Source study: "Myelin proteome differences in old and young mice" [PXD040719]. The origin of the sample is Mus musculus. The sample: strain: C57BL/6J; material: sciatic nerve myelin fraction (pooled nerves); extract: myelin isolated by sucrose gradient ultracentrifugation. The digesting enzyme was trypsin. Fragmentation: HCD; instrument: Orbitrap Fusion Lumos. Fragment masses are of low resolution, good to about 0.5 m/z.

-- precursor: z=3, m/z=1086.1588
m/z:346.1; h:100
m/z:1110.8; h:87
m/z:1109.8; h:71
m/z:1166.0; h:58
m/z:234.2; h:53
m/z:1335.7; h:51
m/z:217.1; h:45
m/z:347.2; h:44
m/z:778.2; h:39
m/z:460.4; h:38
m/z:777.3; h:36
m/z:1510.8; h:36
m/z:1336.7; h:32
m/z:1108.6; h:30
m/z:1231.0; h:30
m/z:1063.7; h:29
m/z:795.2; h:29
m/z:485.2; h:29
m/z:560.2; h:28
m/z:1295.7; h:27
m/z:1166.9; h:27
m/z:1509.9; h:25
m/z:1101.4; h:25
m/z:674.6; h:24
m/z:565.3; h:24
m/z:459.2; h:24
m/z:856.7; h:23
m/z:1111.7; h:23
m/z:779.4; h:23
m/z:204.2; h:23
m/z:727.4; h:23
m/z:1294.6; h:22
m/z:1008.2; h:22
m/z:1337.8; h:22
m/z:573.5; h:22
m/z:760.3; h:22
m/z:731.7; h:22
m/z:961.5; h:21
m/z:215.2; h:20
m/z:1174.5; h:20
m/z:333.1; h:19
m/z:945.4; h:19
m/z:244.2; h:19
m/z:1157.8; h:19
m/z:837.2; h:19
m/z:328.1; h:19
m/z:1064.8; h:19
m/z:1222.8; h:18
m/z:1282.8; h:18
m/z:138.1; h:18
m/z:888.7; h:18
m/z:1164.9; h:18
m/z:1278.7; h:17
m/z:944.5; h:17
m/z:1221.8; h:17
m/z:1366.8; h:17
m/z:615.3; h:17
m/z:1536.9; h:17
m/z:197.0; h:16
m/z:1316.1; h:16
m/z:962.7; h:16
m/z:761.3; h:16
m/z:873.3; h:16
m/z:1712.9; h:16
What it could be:
#1 ECENCDCLQGFQLTHSLGGGTGSGMGTLLISK (prob. 99%)
Precursor error: -3.8 ppm
Share of listed intensity explained: 30%
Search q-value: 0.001
Protein: Tubulin beta-3 chain (Tubb3, Q9ERD7)
Protein positions: 123-154
Order not fixed by the main ion series: E1-C7, G10-F11, L13-T14, H15-L17, G20-T21, G22-G26, S31-K32
Peak labels: 234.2: y2, 459.2: b4-NH3, 460.4: y4, 573.5: y5, 674.6: y6, 837.2: y18^2, 944.5: y20^2, 961.5: b17^2, 1008.2: y21^2, 1063.7: y11, 1064.8: y11+i, 1109.8: y23^2, 1174.5: y24^2, 1221.8: y13, 1231.0: y25^2, 1278.7: y14, 1335.7: y15, 1336.7: y15+i